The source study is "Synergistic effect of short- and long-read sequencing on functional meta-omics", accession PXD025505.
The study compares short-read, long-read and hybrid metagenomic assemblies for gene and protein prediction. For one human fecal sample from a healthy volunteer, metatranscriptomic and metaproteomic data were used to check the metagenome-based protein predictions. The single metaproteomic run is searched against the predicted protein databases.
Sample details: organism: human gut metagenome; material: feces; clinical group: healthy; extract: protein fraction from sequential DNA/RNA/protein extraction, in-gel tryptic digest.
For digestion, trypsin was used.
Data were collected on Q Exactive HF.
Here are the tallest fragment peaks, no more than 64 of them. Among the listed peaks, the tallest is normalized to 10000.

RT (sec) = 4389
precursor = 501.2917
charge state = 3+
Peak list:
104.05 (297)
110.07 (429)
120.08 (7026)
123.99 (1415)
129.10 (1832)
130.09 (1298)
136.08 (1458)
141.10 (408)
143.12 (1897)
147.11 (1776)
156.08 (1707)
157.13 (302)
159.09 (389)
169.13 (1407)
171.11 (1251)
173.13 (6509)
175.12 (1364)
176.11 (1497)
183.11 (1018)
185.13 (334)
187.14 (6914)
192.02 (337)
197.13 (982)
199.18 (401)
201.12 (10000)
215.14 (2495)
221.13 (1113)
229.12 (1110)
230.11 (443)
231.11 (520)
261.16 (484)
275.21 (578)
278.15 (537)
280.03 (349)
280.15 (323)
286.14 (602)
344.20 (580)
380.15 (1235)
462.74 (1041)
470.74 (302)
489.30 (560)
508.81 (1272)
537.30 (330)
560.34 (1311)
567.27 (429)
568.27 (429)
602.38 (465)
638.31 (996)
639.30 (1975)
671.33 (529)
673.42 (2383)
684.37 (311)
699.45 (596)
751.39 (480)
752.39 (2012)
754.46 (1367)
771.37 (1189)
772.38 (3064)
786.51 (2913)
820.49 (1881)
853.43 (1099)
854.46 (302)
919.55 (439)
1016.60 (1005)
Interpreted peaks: {"F immonium": 120.08, "y1-H2O": 129.10, "y1-NH3": 130.09, "y1": 147.11, "a2": 173.13, "b2-H2O": 183.11, "b2": 201.12, "y2": 275.21, "int(GLD)": 286.14, "int(PVF)": 344.20, "y9(2+)": 508.81, "y5": 560.34, "y6": 673.42, "y7": 820.49, "y8": 919.55, "y9": 1016.60}
Assignment: SLGLDPVFLGIDKK (0.99)
Modifications: none | Calculated monoisotopic mass: 1500.8552 Da | Measured neutral mass: 1500.853 Da